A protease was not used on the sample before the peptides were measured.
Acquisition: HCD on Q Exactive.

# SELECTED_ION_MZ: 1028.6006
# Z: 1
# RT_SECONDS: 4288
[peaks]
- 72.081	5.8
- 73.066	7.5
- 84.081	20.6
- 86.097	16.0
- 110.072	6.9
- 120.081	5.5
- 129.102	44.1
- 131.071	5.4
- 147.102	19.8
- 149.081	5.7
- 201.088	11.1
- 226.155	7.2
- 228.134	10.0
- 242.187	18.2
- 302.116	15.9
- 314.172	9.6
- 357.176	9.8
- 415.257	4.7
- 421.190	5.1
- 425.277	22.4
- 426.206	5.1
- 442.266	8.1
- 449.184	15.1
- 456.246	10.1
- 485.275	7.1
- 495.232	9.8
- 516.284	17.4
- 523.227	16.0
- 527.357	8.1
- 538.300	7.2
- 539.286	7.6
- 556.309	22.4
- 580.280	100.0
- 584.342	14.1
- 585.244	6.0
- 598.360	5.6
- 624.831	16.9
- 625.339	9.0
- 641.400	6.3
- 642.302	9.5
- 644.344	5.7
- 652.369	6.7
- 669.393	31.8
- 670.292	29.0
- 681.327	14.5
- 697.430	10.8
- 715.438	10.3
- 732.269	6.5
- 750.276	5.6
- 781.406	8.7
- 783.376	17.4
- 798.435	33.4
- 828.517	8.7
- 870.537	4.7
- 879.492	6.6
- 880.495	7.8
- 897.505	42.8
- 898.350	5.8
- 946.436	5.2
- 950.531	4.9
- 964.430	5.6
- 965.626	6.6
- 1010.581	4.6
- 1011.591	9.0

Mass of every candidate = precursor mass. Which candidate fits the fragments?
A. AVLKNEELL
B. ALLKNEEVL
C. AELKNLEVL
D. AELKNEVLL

Answer C: AELKNLEVL. How many b and y ions match? 1 for A, 3 for B, 9 for C and 7 for D.

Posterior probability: 99%
Ion assignments:
72.081: Imm-V
84.081: Imm-K-NH3
86.097: Imm-L/I
201.088: b2
314.172: b3
357.176: internal-NLE
442.266: b4
456.246: internal-NLEV
485.275: internal-ELKN
538.300: b5-H2O
539.286: b5-NH3
556.309: b5
641.400: a6
652.369: b6-NH3
669.393: b6
697.430: y6-H2O
715.438: y6
781.406: b7-NH3
798.435: b7
828.517: y7
879.492: b8-H2O
897.505: b8
1010.581: prec-H2O